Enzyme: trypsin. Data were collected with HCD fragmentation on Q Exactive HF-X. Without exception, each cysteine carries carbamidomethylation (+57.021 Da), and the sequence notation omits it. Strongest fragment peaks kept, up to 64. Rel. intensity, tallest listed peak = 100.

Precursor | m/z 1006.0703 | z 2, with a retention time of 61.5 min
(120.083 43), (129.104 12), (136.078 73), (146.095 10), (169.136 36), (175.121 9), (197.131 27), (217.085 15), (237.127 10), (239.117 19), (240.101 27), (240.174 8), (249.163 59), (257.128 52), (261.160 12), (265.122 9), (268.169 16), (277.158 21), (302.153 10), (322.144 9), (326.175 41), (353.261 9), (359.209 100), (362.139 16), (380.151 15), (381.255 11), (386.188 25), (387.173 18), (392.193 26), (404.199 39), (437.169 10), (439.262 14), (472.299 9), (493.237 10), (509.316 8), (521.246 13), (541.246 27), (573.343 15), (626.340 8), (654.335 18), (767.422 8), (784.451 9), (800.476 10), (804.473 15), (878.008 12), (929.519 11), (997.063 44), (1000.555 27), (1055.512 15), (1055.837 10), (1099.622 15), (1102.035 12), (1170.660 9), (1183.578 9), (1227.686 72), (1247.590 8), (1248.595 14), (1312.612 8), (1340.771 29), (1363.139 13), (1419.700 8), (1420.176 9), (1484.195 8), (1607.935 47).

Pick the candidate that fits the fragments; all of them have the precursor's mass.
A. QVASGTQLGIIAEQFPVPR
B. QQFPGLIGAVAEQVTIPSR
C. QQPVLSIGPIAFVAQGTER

Option B, QQFPGLIGAVAEQVTIPSR.

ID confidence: 99%
Fragment ions:
ion	m/z
y3	359.21
y12	1227.69
b2	257.13
y16	1607.94
prec-H2O^2	997.06
imm(F)	120.08
b3	404.20
y13	1340.77
b2-NH3	240.10
y9	1000.56
b5-NH3	541.25
b3-H2O	386.19
b2-H2O	239.12
b6-NH3	654.34
b3-NH3	387.17
PGL internal	268.17
y16^2	804.47
y5	573.34
y10	1099.62
y17^2	878.01
y8	929.52
PGLI internal	381.26
FPG internal	302.15
y7	800.48
y4	472.30
y11	1170.66
b7	784.45
y1	175.12
b7-NH3	767.42
PGLIGA internal	509.32